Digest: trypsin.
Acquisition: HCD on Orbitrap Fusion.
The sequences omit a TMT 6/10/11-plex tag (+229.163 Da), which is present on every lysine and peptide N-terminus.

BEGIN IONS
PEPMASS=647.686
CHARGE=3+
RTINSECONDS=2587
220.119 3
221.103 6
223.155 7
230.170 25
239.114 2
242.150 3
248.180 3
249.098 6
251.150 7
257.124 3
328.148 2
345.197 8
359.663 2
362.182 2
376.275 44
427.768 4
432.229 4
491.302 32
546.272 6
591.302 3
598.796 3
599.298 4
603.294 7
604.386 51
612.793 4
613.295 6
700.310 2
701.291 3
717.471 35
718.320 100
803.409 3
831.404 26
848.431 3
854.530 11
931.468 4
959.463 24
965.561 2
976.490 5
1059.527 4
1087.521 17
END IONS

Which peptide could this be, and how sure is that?
DSNGDIQQHLIDK
Assignment confidence: 0.99

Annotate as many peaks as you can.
{"y1": 376.275, "y2": 491.302, "y3": 604.386, "y4": 717.471, "y5": 854.530, "y5 2+": 427.768, "b1": 345.197, "b2": 432.229, "b3": 546.272, "b4": 603.294, "b5": 718.320, "b6": 831.404, "b7": 959.463, "b8": 1087.521, "b9 2+": 612.793, "y6-NH3": 965.561, "b5-H2O": 700.310, "b5-NH3": 701.291, "a6": 803.409, "a7": 931.468, "a8": 1059.527, "int(HL-CO)": 223.155, "int(IQ)": 242.150, "int(HL)": 251.150, "int(QQ)": 257.124, "whole tag": 230.170, "b9 2+ iso1": 613.295}

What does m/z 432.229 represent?
The peak at m/z 432.229 comes from b2, that is, the first 2 residues (DS), charge 1+.

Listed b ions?
b1, b2, b3, b4, b5, b6, b7, b8 and b9.

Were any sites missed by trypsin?
Zero missed sites.

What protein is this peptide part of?
Calcium-transporting ATPase (PMCA, Q59DP9), residues 738 to 750.